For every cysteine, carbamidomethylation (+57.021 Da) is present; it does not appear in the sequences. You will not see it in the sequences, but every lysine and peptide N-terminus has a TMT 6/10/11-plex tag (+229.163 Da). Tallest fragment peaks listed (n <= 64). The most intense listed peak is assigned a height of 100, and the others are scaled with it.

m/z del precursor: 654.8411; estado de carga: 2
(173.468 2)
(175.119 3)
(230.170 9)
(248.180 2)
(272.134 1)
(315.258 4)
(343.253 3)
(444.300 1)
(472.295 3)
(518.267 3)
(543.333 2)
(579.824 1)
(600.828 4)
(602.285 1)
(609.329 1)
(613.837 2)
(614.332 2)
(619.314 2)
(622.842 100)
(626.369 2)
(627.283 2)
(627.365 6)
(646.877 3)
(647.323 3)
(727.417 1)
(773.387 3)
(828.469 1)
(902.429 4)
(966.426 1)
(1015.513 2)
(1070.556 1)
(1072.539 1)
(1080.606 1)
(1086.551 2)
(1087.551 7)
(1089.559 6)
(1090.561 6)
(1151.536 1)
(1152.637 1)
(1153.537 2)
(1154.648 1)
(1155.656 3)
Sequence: IEAM[Oxidation]TTQNR
Assignment confidence: 90%
Modified residues: oxidation on M4
Formula: C50[13C]4H94N15[15N]O19S
Calculated monoisotopic mass: 1307.6706 Da
Precursor error: -2.3 ppm
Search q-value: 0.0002
Protein: Peroxisomal targeting signal receptor (CTHT_0008970, G0S072)
Residues: 601-609
Protein's organism: Chaetomium thermophilum
Residues the ladder does not order: T6-N8
Peak assignments:
(173.468 2) unassigned
(175.119 3) y1
(230.170 9) intact tag
(248.180 2) unassigned
(272.134 1) y2-NH3
(315.258 4) a1
(343.253 3) b1
(444.300 1) a2
(472.295 3) b2
(518.267 3) y4
(543.333 2) b3
(579.824 1) unassigned
(600.828 4) unassigned
(602.285 1) y5-NH3
(609.329 1) unassigned
(613.837 2) unassigned
(614.332 2) unassigned
(619.314 2) y5
(622.842 100) prec-CH4SO++
(626.369 2) b4-CH4SO
(627.283 2) unassigned
(627.365 6) unassigned
(646.877 3) unassigned
(647.323 3) unassigned
(727.417 1) b5-CH4SO
(773.387 3) y7-CH4SO
(828.469 1) b6-CH4SO
(902.429 4) y8-CH4SO
(966.426 1) y8
(1015.513 2) unassigned
(1070.556 1) unassigned
(1072.539 1) unassigned
(1080.606 1) unassigned
(1086.551 2) unassigned
(1087.551 7) unassigned
(1089.559 6) unassigned
(1090.561 6) unassigned
(1151.536 1) unassigned
(1152.637 1) unassigned
(1153.537 2) unassigned
(1154.648 1) unassigned
(1155.656 3) unassigned

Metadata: Species sampled: Thermochaetoides thermophila. Sample conditions: strain: CGMCC 3.17990; material: mycelium; medium: CCM medium; time: 3 days growth; temperature: 30, 50 and 55 °C mixed in one TMT set; fraction: 14. Proteins were subjected to digestion with trypsin. Fragmentation was carried out by HCD, with Q Exactive Plus as the instrument.